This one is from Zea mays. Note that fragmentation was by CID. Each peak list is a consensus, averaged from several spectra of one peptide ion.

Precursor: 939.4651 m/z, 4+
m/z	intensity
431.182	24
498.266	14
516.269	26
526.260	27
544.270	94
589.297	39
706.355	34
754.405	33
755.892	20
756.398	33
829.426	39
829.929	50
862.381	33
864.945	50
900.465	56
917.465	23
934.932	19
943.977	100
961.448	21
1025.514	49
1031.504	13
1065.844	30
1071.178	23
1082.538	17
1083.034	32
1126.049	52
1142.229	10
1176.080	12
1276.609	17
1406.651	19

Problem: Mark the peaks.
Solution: 589.297 = y5 | 498.266 = y9^2 | 706.355 = y13^2 | 755.892 = y14^2 | 829.426 = y15^2 | 864.945 = y16^2 | 900.465 = y17^2 | 943.977 = y18^2 | 1025.514 = y19^2 | 1082.538 = y20^2 | 1126.049 = y21^2 | 1276.609 = y24^2 | 1071.178 = y30^3 | 431.182 = b4 | 544.270 = b5 | 754.405 = b7 | 917.465 = b8 | 1031.504 = b9 | 526.260 = b5-H2O | 516.269 = a5 | 756.398 = y14^2 isotope | 829.929 = y15^2 isotope | 1083.034 = y20^2 isotope

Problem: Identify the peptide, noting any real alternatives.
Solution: EGFPLPIYNTASDVSNYSAAFVSTVEIHGVTFHGK, probability 0.99

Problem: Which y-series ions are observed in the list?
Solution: y5, y9, y13, y14, y15, y16, y17, y18, y19, y20, y21, y24 and y30.

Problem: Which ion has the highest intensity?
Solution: The peak at m/z 943.977 is the ion y18^2, which here means the last 18 residues (SAAFVSTVEIHGVTFHGK), charge 2+.

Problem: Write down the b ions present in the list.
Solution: b4, b5, b7, b8 and b9.